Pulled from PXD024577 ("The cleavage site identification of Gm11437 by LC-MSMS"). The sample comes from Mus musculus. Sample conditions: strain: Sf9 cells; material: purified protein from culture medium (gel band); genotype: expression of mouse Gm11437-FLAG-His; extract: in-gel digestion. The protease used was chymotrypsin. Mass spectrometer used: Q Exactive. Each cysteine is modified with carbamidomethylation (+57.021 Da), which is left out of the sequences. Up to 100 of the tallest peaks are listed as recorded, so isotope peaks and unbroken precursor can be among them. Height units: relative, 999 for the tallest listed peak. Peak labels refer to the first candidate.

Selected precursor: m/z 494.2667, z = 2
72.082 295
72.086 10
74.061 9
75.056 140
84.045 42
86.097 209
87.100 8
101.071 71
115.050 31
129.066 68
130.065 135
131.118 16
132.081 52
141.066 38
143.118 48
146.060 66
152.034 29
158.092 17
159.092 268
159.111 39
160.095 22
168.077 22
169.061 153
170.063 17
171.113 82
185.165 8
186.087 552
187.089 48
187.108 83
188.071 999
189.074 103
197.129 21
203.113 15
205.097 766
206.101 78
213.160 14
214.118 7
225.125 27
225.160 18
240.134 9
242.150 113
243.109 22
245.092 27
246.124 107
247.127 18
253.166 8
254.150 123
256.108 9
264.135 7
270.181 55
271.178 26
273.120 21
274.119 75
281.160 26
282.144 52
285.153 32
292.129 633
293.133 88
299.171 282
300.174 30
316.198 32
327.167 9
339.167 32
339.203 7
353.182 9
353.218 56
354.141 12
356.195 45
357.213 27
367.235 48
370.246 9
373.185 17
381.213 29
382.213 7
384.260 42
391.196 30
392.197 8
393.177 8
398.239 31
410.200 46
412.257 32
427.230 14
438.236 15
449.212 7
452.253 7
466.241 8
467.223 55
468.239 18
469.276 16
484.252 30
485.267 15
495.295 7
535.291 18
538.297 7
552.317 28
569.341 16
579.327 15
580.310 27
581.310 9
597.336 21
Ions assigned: 72.082 is imm(V), 84.045 is imm(Q-NH3), 86.097 is imm(L/I), 87.100 is imm(L/I) isotope, 101.071 is imm(Q), 143.118 is internal GI-CO, 158.092 is a2, 159.092 is imm(W), 159.111 is internal VS-CO, 160.095 is imm(W) isotope, 168.077 is b2-H2O, 169.061 is b2-NH3, 170.063 is b2-NH3 isotope, 171.113 is internal GI, 185.165 is internal IV-CO, 186.087 is b2, 187.089 is y1-H2O, 187.108 is internal VS, 205.097 is y1, 206.101 is y1 isotope, 213.160 is internal IV, 242.150 is internal QL, 270.181 is internal GIV, 271.178 is a3, 274.119 is y2-H2O, 281.160 is b3-H2O, 282.144 is b3-NH3, 292.129 is y2, 293.133 is y2 isotope, 299.171 is b3, 300.174 is b3 isotope, 357.213 is internal GIVS, 373.185 is y3-H2O, 391.196 is y3, 392.197 is y3 isotope, 398.239 is internal QGIV, 410.200 is b4-NH3, 412.257 is internal LQGI, 427.230 is b4, 466.241 is b5-H2O, 467.223 is b5-NH3, 484.252 is b5, 485.267 is prec-H2O++, 569.341 is a6, 579.327 is b6-H2O, 580.310 is b6-NH3, 581.310 is b6-NH3 isotope, 597.336 is b6
Match: GQLQGIVSW
Reliability: probable, 95%
Could also be: none close
Modified residues: none | Chemical formula: C45H70N12O13 | Mass error: +0.3 ppm | Explained intensity: 64% | Peptide ends: one end was not made by the enzyme | Residues whose order the peaks leave open: G1-Q2